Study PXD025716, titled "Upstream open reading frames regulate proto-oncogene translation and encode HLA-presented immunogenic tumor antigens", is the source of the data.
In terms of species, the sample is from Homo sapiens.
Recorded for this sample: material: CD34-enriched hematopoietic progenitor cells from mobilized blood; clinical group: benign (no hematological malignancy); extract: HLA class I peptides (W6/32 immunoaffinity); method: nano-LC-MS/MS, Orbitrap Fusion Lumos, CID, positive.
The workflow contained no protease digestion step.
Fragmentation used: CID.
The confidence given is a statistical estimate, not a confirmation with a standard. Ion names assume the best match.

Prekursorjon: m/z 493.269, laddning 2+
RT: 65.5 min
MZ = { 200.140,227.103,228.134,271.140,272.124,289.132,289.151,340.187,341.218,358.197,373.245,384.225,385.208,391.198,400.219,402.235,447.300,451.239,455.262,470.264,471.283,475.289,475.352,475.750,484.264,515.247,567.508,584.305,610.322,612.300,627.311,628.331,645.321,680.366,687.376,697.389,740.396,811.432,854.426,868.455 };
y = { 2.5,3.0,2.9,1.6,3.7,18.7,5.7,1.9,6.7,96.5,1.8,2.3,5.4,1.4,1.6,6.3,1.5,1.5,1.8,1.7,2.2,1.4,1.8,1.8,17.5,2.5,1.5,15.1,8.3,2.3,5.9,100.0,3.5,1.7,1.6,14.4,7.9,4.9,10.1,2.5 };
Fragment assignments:
289.151 → y3+ +NGV
402.235 → y4+ +I
645.321 → y6+ +NE
228.134 → b2+ +NL
341.218 → b3+ +I
455.262 → b4+ +N
584.305 → b5+ +E
697.389 → b6+ +I
811.432 → b7+ +N
868.455 → b8+ +G
271.140 → y3-H2O+
272.124 → y3-NH3+
384.225 → y4-H2O+
385.208 → y4-NH3+
627.311 → y6-H2O+
740.396 → y7-H2O+
680.366 → b6-NH3+
200.140 → a2+
484.264 → precursor-H2O++
470.264 → LINE internal
Suggested sequence: NLINEINGV
ID confidence: 99%
PTMs: none
Calculated mass: 984.5240 Da
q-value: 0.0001
Protein match: Eukaryotic translation initiation factor 4 gamma 3 (EIF4G3, O43432)
Order taken from the database: N1-L2
Probable second peptide in the scan: ALSQDIPEI, 2+, precursor 493.26. Ions: y3+ 358.197, b4+ 400.219, y4+ 471.283, b5+ 515.247, b6+ 628.331, b8+ 854.426